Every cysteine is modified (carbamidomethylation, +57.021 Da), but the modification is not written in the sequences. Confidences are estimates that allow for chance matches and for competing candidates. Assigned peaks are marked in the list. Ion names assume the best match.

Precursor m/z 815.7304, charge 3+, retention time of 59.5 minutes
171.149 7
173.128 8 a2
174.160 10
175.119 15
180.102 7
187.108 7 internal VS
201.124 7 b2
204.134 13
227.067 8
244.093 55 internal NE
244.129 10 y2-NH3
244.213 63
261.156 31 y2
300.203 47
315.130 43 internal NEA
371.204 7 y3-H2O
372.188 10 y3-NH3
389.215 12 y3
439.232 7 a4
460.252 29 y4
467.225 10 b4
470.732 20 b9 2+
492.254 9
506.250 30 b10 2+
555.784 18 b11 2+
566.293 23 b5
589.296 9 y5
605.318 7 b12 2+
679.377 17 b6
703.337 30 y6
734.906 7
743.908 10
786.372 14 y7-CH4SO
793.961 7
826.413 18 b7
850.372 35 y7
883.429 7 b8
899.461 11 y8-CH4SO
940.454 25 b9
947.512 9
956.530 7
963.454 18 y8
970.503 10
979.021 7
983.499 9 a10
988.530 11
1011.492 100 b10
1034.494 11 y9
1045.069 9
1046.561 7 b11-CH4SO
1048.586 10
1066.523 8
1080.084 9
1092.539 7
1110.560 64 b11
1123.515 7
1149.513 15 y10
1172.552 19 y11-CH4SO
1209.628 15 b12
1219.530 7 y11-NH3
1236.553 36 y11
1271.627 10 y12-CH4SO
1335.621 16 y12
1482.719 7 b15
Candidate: TVEHVIM[+15.9949]GGAVVSDALM[+15.9949]NEAQNK [near certain]
Theoretical neutral mass: 2444.1676 Da; Mass error: +0.7 ppm; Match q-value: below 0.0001; Source protein: Acyl-CoA synthetase, putative (EHI_010560, C4LYU3); Observed mass: 2444.169 Da

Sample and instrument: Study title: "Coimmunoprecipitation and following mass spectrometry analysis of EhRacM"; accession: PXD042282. Derived from Entamoeba histolytica HM-1:IMSS. Recorded for this sample: strain: HM-1:IMSS; material: trophozoites; genotype: empty vector (pEhEx-HA mock); treatment: DSP crosslinking; medium: BIS medium; extract: anti-HA co-immunoprecipitation eluate. For digestion, trypsin was used. Data were collected on Orbitrap Fusion Lumos.